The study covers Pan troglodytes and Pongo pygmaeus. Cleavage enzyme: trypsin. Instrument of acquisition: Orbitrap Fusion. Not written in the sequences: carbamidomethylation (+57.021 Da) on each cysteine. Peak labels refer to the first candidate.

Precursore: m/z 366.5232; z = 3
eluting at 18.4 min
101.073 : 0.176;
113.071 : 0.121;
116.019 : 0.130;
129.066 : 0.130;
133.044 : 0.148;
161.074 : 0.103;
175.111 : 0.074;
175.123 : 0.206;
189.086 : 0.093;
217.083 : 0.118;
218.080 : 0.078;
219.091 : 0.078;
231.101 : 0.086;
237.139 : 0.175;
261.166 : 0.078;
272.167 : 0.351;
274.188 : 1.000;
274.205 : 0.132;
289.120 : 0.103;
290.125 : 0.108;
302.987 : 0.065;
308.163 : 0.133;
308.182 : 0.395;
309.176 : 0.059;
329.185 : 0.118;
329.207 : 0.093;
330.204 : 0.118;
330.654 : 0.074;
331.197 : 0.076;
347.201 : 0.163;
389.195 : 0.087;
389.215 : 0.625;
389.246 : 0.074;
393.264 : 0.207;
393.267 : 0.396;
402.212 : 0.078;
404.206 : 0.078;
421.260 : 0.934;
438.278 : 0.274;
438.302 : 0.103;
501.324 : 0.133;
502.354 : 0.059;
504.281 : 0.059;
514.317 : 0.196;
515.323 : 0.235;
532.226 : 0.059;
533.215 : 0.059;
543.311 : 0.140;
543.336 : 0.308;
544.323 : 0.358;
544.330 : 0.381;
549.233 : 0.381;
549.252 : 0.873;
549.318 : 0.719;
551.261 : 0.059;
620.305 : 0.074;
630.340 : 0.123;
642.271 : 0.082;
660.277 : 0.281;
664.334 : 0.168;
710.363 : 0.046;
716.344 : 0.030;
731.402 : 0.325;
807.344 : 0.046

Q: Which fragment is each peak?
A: [(175.123, "y1 +R"), (274.188, "y2 +V"), (389.215, "y3 +D"), (549.252, "y4 +C"), (237.139, "b2 +VH"), (421.260, "b4 +AI"), (549.318, "b5 +Q"), (532.226, "y4-NH3"), (660.277, "y5-NH3"), (807.344, "b7-NH3"), (393.264, "a4"), (101.073, "Q immonium"), (133.044, "C(cam) immonium")]

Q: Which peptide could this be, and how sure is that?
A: VHAIQCDVR
Match confidence: 0.98

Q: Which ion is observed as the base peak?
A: m/z 274.188 = y2; the last 2 residues (VR), charge 1+.

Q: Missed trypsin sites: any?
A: No, none.

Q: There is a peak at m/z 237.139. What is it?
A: The peak at m/z 237.139 is assigned to b2, which represents the first 2 residues (VH), charge 1+.